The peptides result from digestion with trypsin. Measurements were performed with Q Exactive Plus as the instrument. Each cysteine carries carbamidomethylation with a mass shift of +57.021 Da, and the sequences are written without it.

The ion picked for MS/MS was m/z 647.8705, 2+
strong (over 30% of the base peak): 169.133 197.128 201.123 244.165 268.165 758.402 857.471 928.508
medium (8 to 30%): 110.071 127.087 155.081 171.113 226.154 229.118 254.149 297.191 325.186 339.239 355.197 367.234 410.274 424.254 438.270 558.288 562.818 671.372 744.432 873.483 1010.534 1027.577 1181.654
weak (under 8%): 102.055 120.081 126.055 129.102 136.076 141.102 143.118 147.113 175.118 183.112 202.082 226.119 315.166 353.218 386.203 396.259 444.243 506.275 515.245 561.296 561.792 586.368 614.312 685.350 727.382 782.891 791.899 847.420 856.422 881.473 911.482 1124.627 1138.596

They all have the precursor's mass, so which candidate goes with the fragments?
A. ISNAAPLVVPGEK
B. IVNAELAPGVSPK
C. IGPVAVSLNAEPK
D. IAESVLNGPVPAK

IGPVAVSLNAEPK, option C. Matched ions (b and y): 5 for A, 3 for B, 16 for C and 3 for D.

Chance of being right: 99%
Annotation:
imm. E	102.06
int(GP-CO)	127.09
y1-H2O+	129.10
a2+	143.12
y1+	147.11
int(GP)	155.08
int(PV-CO)	169.13
b2+	171.11
int(SL-H2O)	183.11
int(PV)	197.13
int(SL)	201.12
y2-H2O+	226.15
y2+	244.17
int(GPV)	254.15
b3+	268.17
int(SLN)	315.17
int(GPVA)	325.19
a4+	339.24
y3-H2O+	355.20
b4+	367.23
int(SLNA)	386.20
a5+	410.27
b5+	438.27
y4+	444.24
y5+	558.29
y11++	562.82
y6+	671.37
y7+	758.40
y8+	857.47
y9-NH3+	911.48
y9+	928.51
y10+	1027.58
y11+	1124.63
y12+	1181.65
Likely co-fragmented peptide: DLEESNIQHEGTLANLR (3+, m/z 646.99): y1+ 175.12, b2+ 229.12, y5+ 586.37, y7+ 744.43, y8+ 873.48, y9+ 1010.53, y10+ 1138.60